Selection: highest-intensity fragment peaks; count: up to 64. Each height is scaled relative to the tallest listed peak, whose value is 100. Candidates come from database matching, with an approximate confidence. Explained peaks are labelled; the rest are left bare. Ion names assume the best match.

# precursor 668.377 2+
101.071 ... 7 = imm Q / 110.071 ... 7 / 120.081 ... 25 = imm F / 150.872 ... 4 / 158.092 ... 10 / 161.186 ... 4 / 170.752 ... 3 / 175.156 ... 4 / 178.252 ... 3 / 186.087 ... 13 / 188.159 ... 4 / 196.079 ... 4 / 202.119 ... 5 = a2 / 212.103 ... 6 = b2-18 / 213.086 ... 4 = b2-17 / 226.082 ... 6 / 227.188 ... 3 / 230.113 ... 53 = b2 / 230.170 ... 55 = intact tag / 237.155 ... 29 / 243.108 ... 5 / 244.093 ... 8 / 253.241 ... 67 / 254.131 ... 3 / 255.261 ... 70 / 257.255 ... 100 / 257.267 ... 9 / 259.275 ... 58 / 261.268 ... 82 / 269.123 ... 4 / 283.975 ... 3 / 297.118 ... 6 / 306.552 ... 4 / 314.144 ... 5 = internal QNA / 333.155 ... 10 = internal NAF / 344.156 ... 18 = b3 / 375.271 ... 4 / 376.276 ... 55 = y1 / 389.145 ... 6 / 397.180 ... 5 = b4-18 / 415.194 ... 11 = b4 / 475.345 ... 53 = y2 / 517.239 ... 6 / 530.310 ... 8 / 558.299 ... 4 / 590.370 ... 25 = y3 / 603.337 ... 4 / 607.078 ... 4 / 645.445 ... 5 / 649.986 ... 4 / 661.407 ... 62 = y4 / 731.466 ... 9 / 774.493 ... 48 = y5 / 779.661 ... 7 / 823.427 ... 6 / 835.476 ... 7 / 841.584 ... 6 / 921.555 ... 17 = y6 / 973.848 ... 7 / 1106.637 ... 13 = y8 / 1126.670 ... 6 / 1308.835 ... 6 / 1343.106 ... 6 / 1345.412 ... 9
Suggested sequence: TQNAFLADVK(+229.16)
Estimated confidence: 99%
Modifications: a TMT 6/10/11-plex tag on K10; Cleavages seen: 8 of 9; Order taken from the database: T1-Q2

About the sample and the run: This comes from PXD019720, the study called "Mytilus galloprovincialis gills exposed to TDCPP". Species sampled: Mytilus galloprovincialis. The sample: run type: fraction series; material: gills; mixed conditions: control, solvent control (acetone) and TDCPP 10 µg/L at 7 and 28 days; extract: high pH reversed-phase peptide fraction; fraction: fraction 4. Proteolytic enzyme: trypsin. Analysis was carried out on LTQ Orbitrap Elite.